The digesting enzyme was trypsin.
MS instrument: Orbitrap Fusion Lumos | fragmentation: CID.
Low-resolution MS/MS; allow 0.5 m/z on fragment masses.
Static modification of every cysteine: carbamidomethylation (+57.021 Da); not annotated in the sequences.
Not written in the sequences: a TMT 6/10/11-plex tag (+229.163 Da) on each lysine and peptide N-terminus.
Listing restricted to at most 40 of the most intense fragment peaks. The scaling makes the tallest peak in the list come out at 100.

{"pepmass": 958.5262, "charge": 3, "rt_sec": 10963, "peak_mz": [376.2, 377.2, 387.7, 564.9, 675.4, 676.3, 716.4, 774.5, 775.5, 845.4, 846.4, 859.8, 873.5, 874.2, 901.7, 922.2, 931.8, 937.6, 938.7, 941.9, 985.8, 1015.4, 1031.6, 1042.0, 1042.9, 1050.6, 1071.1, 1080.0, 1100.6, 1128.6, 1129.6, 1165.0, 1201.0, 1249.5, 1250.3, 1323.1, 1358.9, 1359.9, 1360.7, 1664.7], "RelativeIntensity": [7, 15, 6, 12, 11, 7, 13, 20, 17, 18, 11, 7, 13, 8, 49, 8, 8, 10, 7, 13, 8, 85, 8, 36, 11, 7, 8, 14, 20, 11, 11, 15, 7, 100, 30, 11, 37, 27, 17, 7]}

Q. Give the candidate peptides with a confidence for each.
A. FPLEEPGPRPLPWPPGSDEVAK
Assignment confidence: 0.99

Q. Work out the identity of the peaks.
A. y1 +K 376.2, y4 +EVA 675.4, y8 1031.6, y9 +P 1128.6, y9++ 564.9, y17++ 1015.4, y18++ +E 1080.0, y20++ +LE 1201.0, b1 +F 377.2, b4 +PLE 716.4, b5 +E 845.4, b13++ 873.5, b14++ +P 922.2, b18++ 1100.6, b19++ +E 1165.0, b21++ or y21++ 1249.5, b5 13C 846.4

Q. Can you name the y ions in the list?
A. y1, y4, y8, y9, y17, y18 and y20.